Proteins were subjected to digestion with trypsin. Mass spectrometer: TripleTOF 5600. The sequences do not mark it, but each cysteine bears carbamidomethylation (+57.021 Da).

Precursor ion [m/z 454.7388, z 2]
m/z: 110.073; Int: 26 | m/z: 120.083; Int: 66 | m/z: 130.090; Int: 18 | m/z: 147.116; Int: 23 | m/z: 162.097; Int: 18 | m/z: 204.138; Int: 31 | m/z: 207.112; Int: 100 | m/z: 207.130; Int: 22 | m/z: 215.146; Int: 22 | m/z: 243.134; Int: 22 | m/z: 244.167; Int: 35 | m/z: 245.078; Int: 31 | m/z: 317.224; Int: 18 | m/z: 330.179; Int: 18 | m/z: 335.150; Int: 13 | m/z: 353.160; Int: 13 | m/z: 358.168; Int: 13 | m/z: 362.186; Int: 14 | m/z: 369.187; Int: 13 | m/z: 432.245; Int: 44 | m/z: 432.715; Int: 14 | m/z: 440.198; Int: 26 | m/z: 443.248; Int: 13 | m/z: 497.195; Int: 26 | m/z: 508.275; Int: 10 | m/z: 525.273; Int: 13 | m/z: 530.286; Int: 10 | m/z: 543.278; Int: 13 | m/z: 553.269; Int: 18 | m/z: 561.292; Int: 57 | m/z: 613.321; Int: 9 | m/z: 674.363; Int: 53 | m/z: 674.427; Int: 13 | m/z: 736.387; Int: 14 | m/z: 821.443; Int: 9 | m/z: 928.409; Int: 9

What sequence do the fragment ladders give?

With a charge of 2+, the precursor at m/z 454.7388 amounts to 907.463 Da as a neutral molecule.

In the y series, reading runs from the C-terminus and begins at water plus a proton (19.018):
y1 147.116: +128.098 = K
y2 204.138: +57.022 = G
y3 317.224: +113.086 = L/I
y4 432.245: +115.021 = D
y5 561.292: +129.047 = E
y6 674.363: +113.071 = L/I
y7 821.443: +147.080 = F
Delta mass, final y ion to intact peptide (MH+): 87.03 = S

The matched sequence, SFLEDLGK, has a theoretical mass of 907.465 Da. Note that the steps do not separate L from I.

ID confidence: 99%
Ion assignments:
ion	m/z
Imm-F	120.083
y1+	147.116
y2+	204.138
a2+	207.112
int(LE)	243.134
int(ED)	245.078
y3+	317.224
b3-H2O+	330.179
y4+	432.245
y5-H2O+	543.278
y5+	561.292
y6+	674.363
y7+	821.443